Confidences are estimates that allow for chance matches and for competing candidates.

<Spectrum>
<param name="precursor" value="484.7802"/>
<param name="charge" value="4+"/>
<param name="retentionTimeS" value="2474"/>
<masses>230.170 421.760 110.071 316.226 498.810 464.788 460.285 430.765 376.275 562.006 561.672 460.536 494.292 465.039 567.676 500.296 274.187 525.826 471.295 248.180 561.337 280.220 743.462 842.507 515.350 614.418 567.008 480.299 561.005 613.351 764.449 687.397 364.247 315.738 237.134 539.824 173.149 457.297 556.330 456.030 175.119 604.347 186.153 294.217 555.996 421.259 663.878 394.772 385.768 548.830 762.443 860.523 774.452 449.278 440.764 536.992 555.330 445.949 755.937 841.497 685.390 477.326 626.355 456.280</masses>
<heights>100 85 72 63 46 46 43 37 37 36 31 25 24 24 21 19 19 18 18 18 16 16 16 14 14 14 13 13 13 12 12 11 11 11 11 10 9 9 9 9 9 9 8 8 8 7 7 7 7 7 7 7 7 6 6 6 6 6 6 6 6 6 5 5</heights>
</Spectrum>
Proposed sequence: [+229.1629]-K[+229.1629]AS[+79.9663]DVHEVRK[+229.1629] - 0.99
Modifications: a TMT 6/10/11-plex tag on the N-terminus, a TMT 6/10/11-plex tag on K1, phosphorylation on S3 and a TMT 6/10/11-plex tag on K10
Elemental formula: C73[13C]12H146N20[15N]3O25P
Precursor mass error: +0.3 ppm
Explained intensity: 52%
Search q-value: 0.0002
Protein's organism: Homo sapiens
Observed mass: 1935.092 Da
Marked peaks: 110.07 (imm H), 230.17 (tag ion), 237.13 (VH internal), 294.22 (b1^2+), 316.23 (y3^2+), 364.25 (b3-H3PO4^2+), 376.28 (y1), 421.76 (b4-H3PO4^2+), 440.76 (y5-NH3^2+), 449.28 (y5^2+), 460.29 (p-H3PO4^4+), 460.54 (p-H3PO4^4+ isotope), 471.30 (b5-H3PO4^2+), 498.81 (y6^2+), 515.35 (y2-NH3), 539.82 (b6-H3PO4^2+), 604.35 (b7-H3PO4^2+), 614.42 (y3-NH3), 626.36 (y9-H3PO4^2+), 743.46 (y4-NH3), 842.51 (b4-H3PO4)

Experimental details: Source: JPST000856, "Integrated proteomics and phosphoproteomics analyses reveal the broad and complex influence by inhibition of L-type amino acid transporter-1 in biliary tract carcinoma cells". The sample is from Homo sapiens. The sample: strain: HuCCT1; material: biliary tract cancer cells; extract: IMAC phosphopeptide enrichment. The sample was digested using trypsin. For these measurements the instrument was Q Exactive.